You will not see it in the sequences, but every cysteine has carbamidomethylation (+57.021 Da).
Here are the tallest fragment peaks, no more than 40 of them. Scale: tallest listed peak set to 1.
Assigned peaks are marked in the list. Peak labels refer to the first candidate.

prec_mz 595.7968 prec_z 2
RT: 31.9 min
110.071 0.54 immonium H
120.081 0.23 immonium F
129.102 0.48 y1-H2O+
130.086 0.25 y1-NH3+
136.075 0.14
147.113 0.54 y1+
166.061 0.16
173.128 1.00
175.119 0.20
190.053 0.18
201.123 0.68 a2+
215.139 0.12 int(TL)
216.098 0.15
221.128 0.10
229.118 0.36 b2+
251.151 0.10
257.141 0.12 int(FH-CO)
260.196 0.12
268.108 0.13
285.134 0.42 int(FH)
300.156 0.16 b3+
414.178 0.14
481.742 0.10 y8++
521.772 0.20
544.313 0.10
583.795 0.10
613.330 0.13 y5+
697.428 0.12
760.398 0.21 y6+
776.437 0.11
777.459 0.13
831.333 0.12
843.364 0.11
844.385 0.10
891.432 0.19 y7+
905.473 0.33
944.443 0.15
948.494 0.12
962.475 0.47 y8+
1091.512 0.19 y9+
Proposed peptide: VEAMFHTLDK, firm, 99%
Modified residues: none | Calculated monoisotopic mass: 1189.5801 Da | Intensity explained: 56% | Bond coverage: 6 of 9 | Precursor neutral mass: 1189.579 Da

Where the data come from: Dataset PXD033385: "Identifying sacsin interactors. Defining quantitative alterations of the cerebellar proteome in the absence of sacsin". Organisms in this study: Homo sapiens and Mus musculus. The sample: strain: C57BL/6; material: cerebellum; genotype: wild type; extract: whole tissue lysate (8 M urea); method: Orbitrap Exploris 480. The digestion used trypsin. The experiment used HCD for fragmentation.